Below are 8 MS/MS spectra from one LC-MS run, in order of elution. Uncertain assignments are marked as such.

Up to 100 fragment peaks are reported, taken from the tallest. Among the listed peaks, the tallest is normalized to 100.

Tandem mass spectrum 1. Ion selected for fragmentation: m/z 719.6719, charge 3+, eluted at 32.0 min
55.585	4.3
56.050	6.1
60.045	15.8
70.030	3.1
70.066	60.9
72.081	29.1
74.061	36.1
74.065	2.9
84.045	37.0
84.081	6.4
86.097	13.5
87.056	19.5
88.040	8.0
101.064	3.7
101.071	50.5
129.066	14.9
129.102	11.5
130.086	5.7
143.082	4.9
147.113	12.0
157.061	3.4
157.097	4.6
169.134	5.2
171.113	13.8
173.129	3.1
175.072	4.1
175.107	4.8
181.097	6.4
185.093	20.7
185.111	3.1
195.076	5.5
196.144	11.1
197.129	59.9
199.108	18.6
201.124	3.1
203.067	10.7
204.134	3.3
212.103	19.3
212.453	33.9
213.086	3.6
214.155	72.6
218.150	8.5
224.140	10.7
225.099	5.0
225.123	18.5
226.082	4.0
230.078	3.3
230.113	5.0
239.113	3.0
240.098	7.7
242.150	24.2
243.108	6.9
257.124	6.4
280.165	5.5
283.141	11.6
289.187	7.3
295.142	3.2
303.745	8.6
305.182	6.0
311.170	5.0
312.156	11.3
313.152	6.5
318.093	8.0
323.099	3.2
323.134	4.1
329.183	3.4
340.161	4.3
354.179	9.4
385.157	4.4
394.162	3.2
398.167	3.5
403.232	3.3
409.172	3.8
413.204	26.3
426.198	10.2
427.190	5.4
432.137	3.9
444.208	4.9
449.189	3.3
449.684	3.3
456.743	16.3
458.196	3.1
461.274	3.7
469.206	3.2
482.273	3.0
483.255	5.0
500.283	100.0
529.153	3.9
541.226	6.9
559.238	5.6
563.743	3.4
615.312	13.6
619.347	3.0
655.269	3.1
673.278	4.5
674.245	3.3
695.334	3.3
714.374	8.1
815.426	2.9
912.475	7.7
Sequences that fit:
#1 QISDDNNQQTTPTVDPNAAK (confident)
Elemental formula: C87H141N27O37 | Bond coverage: 14 of 19 | Taxon: Fructobacillus tropaeoli
Ions assigned:
S immonium: 60.05
P immonium: 70.07
V immonium: 72.08
y1++: 74.06
Q-NH3 immonium: 84.05
K-NH3 immonium: 84.08
L/I immonium: 86.10
N immonium: 87.06
D immonium: 88.04
y2-NH3++: 101.06
a1: 101.07
y1-H2O: 129.10
y1-NH3: 130.09
int. AA: 143.08
y1: 147.11
int. TP-CO: 171.11
int. SD-CO: 175.07
int. TP-H2O: 181.10
int. DP-CO: 185.09
int. TP: 199.11
y2-NH3: 201.12
int. SD: 203.07
int. PN: 212.10
int. DP: 213.09
a2: 214.16
y2: 218.15
b2-H2O: 224.14
b2-NH3: 225.12
int. DN: 230.08
int. QT: 230.11
b2: 242.15
int. NQ: 243.11
int. QQ: 257.12
int. PNA: 283.14
y3: 289.19
b3-H2O: 311.17
b3-NH3: 312.16
int. SDD: 318.09
b3: 329.18
int. PNAA: 354.18
int. DPNA: 398.17
y4: 403.23
int. PTVD: 413.20
b4-H2O: 426.20
b4-NH3: 427.19
int. SDDN: 432.14
b4: 444.21
y9++: 456.74
y5-NH3: 483.26
y5: 500.28
b5-H2O: 541.23
b5: 559.24
y6: 615.31
b6-H2O: 655.27
b6: 673.28
y7: 714.37
y8: 815.43
y9: 912.48

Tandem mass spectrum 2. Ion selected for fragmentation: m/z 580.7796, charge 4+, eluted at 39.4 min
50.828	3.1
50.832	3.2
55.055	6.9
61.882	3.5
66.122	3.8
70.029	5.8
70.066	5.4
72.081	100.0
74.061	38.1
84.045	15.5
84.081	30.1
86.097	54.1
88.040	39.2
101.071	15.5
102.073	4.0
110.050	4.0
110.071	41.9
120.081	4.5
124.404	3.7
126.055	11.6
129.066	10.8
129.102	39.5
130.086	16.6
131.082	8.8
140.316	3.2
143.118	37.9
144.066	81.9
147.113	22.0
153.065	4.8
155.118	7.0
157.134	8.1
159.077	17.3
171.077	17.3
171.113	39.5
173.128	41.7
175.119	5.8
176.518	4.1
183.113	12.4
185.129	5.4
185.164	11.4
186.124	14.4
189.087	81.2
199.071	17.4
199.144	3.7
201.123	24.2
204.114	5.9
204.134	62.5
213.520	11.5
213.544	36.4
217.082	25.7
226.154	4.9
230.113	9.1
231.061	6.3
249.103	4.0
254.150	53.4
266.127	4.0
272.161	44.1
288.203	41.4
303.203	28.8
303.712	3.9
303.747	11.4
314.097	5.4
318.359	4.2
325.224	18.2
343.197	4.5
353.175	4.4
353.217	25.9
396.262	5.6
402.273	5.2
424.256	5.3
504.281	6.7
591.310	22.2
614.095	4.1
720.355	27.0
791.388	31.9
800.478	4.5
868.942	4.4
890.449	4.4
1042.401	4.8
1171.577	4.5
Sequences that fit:
#1 DTDDATHSHQFHQVEGLVVGK (fairly confident)
Elemental formula: C99H150N30O35 | Bond coverage: 6 of 20 | Taxon: Fructobacillus tropaeoli
Ions assigned:
V immonium: 72.08
y1++: 74.06
E-H2O immonium: 84.05
K-NH3 immonium: 84.08
L/I immonium: 86.10
a1: 88.04
Q immonium: 101.07
Q immonium isotope: 102.07
H immonium: 110.07
F immonium: 120.08
y1-H2O: 129.10
y1-NH3: 130.09
y1: 147.11
y2-H2O: 186.12
a2: 189.09
b2-H2O: 199.07
y2: 204.13
b2: 217.08
y3: 303.20
b3-H2O: 314.10
y4: 402.27
y8: 800.48
Probably mixed in: GLTVAESTDLR [z=2] - b2 171.11, y1 175.12, b3 272.16, y2 288.20, y4 504.28, y5 591.31, y6 720.36, y7 791.39

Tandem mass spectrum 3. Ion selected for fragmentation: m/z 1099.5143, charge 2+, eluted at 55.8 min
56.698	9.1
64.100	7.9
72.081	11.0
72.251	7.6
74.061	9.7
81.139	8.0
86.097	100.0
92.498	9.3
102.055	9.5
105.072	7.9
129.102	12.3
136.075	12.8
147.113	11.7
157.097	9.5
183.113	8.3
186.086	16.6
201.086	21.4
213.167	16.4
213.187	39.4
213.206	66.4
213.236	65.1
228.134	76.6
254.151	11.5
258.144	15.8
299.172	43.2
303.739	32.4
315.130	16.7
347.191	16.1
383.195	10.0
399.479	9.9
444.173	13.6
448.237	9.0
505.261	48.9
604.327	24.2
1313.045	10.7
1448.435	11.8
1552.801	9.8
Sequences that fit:
#1 LNAEENGIENAFYEVGTAEK (fairly confident)
Elemental formula: C95H144N24O36 | Bond coverage: 7 of 19
Ions assigned:
V immonium: 72.08
T immonium: 74.06
L/I immonium: 86.10
E immonium: 102.06
y1-H2O: 129.10
Y immonium: 136.08
y1: 147.11
int. VG: 157.10
int. NA: 186.09
int. AE: 201.09
b2: 228.13
y2-H2O: 258.14
b3: 299.17
int. NAE: 315.13
y3: 347.19
int. NAEE: 444.17
y4: 448.24
y5: 505.26
y6: 604.33

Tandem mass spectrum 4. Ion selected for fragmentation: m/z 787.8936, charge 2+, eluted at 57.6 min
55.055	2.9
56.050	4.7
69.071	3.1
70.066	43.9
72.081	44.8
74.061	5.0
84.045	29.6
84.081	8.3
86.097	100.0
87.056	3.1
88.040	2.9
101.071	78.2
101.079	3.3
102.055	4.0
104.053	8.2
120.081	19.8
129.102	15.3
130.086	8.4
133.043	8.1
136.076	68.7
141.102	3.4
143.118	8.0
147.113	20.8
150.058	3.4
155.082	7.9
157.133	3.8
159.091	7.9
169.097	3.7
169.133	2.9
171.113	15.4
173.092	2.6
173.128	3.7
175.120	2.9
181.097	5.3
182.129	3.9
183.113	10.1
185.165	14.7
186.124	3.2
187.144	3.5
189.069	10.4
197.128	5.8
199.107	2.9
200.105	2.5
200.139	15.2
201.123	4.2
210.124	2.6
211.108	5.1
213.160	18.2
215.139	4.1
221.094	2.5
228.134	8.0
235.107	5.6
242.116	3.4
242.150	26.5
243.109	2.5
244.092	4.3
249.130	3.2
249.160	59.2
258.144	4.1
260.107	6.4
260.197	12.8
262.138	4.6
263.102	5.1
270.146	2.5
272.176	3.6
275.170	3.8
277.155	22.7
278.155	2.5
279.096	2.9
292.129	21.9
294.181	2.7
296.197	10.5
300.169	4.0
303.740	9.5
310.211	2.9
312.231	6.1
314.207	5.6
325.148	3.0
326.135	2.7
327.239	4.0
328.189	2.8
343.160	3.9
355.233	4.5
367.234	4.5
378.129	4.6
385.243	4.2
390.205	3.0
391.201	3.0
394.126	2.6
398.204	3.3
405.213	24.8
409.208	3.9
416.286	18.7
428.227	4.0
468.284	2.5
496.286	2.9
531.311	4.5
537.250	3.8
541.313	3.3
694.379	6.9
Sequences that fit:
#1 LYQVDFDYDGVIK (leaning)
Ions assigned:
V immonium: 72.08
Q-NH3 immonium: 84.05
K-NH3 immonium: 84.08
L/I immonium: 86.10
D immonium: 88.04
Q immonium: 101.07
F immonium: 120.08
y1-H2O: 129.10
y1-NH3: 130.09
Y immonium: 136.08
y1: 147.11
a2: 249.16
y2: 260.20
b2: 277.16
int. QVD: 343.16
int. DFD: 378.13
int. DYD: 394.13
b3: 405.21
y4: 416.29
y5: 531.31
y6: 694.38

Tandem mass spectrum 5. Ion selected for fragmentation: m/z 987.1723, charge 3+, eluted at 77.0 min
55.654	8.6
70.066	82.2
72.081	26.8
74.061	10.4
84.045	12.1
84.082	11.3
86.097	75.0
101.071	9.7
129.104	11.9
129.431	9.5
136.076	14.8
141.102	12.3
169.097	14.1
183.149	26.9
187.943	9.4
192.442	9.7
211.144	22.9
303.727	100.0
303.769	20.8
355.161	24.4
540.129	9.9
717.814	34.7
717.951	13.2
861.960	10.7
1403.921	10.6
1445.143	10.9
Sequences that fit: no peptide assigned

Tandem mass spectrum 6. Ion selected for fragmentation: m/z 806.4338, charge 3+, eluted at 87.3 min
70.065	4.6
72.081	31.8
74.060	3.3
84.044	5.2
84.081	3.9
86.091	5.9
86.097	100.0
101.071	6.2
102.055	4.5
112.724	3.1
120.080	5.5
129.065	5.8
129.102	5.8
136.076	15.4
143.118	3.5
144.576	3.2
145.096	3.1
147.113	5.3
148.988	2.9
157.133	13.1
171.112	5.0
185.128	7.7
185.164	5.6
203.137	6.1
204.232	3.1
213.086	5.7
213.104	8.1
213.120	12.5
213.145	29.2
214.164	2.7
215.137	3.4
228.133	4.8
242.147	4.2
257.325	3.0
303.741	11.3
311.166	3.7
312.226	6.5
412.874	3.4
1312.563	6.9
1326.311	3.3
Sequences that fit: no reliable match

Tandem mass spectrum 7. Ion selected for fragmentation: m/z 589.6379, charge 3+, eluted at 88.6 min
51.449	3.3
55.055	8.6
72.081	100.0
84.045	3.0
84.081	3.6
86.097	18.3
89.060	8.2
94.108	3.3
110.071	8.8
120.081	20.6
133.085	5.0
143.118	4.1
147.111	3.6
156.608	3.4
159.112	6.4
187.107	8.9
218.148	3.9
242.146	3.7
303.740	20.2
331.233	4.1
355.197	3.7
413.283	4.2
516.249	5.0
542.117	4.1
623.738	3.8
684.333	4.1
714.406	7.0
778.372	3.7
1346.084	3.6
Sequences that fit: no peptide assigned

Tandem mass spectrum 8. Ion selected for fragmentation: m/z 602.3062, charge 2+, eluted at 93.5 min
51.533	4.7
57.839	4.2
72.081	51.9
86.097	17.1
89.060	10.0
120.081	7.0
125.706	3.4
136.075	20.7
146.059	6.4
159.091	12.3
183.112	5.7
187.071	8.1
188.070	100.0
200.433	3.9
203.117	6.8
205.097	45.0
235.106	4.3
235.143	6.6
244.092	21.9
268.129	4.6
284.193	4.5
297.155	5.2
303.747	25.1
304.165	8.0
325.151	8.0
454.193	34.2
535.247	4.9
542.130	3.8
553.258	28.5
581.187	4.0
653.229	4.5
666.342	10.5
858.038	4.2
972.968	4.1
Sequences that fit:
#1 (pyro)-QVGGEVLAYVW (confident)
Elemental formula: C58H82N12O16 | Bond coverage: 7 of 10 | Taxon: Fructobacillus tropaeoli
Ions assigned:
V immonium: 72.08
L/I immonium: 86.10
Y immonium: 136.08
W immonium: 159.09
a2: 183.11
int. GE: 187.07
y1: 205.10
int. AY: 235.11
int. GGE: 244.09
b3: 268.13
a4: 297.16
y2: 304.17
b4: 325.15
b5: 454.19
b6-H2O: 535.25
b6: 553.26
b7: 666.34

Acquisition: Sample: Fructobacillus tropaeoli. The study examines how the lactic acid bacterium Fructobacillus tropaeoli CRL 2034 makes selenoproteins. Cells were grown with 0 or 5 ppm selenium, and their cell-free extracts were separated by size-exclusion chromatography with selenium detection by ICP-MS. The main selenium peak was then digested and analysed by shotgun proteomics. Conditions of this sample: strain: CRL 2034; material: cell-free extract; medium: MRSf; time: 24 h growth; extract: size-exclusion chromatography selenium peak fraction, trypsin digest. Peptides were produced with trypsin as the protease. Acquired on Q Exactive HF with HCD.